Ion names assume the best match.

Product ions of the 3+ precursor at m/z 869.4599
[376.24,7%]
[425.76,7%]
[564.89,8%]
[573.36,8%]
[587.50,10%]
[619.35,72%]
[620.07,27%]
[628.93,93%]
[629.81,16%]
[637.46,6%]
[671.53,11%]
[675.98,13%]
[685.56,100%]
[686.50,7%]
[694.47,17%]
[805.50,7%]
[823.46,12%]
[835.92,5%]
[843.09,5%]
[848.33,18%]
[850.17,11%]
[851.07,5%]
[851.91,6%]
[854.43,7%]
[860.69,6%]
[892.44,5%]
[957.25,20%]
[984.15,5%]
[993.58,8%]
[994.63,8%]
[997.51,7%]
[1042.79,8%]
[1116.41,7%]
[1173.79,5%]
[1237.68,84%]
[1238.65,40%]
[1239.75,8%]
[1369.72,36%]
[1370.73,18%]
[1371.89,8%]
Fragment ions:
685.56  b10²⁺
628.93  b9²⁺
1237.68  y9
619.35  y9²⁺ or y3-H2O
1238.65  y9+i
1369.72  b10
957.25  b15²⁺
1370.73  b10+i
694.47  y4
675.98  y10²⁺
823.46  y5
1042.79  b17²⁺
564.89  b8²⁺
993.58  y7
376.24  y1
997.51  b7
425.76  b6²⁺
637.46  y3
892.44  b14²⁺
835.92  b13²⁺
Ranking:
#1 (+229.16)-LNHNAAFMQIPM(+15.99)GLEGNFK(+229.16) - secure
Calculated monoisotopic mass: 2605.3551 Da | Mass error: +1.1 ppm | Share of listed intensity explained: 76% | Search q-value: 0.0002 | Source protein: Elongation factor G, mitochondrial (GFM1, Q96RP9) | Protein's organism: Homo sapiens | Order not shown by the fragments: L1-A6, P11-M12

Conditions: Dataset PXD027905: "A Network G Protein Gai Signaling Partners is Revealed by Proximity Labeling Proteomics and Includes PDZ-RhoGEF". Sample organism: Homo sapiens. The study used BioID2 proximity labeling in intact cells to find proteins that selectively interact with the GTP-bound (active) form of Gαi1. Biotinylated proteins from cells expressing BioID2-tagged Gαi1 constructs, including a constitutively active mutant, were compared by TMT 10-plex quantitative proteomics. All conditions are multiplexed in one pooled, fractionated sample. Proteins were digested with trypsin. Instrument and fragmentation method: Orbitrap Fusion, CID. Low-resolution MS/MS; allow 0.5 m/z on fragment masses.